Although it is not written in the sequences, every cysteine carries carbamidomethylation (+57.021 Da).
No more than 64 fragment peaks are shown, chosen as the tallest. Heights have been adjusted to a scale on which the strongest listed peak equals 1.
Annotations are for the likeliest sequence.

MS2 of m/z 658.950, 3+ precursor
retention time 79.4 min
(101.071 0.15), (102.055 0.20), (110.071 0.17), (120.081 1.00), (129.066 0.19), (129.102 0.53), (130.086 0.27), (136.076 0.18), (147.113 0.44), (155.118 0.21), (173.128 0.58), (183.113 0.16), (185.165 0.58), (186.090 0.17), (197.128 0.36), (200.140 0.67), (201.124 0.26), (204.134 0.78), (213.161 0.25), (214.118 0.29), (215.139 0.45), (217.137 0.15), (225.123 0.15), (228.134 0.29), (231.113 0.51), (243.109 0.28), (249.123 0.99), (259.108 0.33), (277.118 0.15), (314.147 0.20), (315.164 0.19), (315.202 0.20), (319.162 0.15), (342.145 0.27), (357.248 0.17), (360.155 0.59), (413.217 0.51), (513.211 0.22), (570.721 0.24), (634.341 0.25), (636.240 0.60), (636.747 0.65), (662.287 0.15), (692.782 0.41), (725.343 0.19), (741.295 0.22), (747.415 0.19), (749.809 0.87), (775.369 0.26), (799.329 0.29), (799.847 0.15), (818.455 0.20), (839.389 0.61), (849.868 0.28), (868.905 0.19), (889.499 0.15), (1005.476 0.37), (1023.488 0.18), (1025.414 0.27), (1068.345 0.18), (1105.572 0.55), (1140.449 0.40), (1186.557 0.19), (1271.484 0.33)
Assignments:
- 147.11: y1
- 204.13: y2
- 319.16: y3
- 1025.41: y8
- 513.21: y8^2
- 1140.45: y9
- 570.72: y9^2
- 1271.48: y10
- 636.24: y10^2
- 692.78: y11^2
- 749.81: y12^2
- 849.87: y14^2
- 277.12: b2
- 129.10: y1-H2O
- 130.09: y1-NH3
- 741.30: y12-NH3^2
- 259.11: b2-H2O
- 360.16: b3-H2O
- 102.06: a1
- 249.12: a2
- 173.13: int TV-CO
- 183.11: int TV-H2O
- 200.14: int NI-CO
- 201.12: int TV
- 214.12: int VN
- 228.13: int NI
- 315.16: int TVN
- 120.08: imm. F
- 636.75: y10^2 isotope
Possible identities:
* EFTVNIMDTCERCN[+0.9840]GK, probability 99%
Modifications: deamidation on N14; Formula: C79H127N23O30S3; Protein: DnaJ homolog subfamily A member 3, mitochondrial (DNAJA3, Q96EY1); Residues: 227-242; Species: Homo sapiens; Order taken from the database: E1-F2, T3-V4, T9-C13

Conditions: The analysed material came from Homo sapiens. Sample details: method: Q Exactive, LC-MS/MS. The peptides result from digestion with trypsin. Fragmentation: HCD.